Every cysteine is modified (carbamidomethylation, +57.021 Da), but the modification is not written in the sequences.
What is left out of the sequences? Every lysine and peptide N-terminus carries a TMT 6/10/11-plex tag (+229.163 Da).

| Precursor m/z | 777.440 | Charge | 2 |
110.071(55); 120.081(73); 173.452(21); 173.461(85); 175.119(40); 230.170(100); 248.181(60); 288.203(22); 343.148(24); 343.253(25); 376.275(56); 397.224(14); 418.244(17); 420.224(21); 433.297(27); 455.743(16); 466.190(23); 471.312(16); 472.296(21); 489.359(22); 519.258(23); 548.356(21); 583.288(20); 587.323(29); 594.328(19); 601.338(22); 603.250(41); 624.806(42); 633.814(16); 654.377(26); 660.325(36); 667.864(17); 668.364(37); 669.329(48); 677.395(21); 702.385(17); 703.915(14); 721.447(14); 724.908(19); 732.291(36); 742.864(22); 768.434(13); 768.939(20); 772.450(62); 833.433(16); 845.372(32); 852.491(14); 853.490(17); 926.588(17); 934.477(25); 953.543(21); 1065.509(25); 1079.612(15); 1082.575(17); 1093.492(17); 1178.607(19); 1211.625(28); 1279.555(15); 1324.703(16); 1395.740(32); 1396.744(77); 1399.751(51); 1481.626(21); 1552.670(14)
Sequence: LEETMTMLK
Certainty: high
Modifications: only the fixed ones; Chemical formula: C62[13C]8H122N12[15N]2O20S2; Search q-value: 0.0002; Protein match: Glucoside xylosyltransferase 1 (GXYLT1, Q4G148); Organism: Homo sapiens; Measured neutral mass: 1552.865 Da
Marked peaks:
tag ion 230.170
b1 343.253
y1 376.275
b2 472.296
y2 489.359
b3 601.338
b4 702.385
y4 721.447
p-H2O(2+) 768.434
p-H2O(2+) M+1 768.939
b5 833.433
y5 852.491
b6 934.477
y6 953.543
b7 1065.509
y7 1082.575
b8 1178.607
y8 1211.625

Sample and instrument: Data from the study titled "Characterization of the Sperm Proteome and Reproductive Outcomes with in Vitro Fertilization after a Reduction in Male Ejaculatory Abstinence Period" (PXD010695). Species of origin: Homo sapiens. Sample conditions: material: sperm from semen; clinical group: normal. Proteins were digested with trypsin. Acquisition details: instrument Orbitrap Fusion, fragmentation HCD.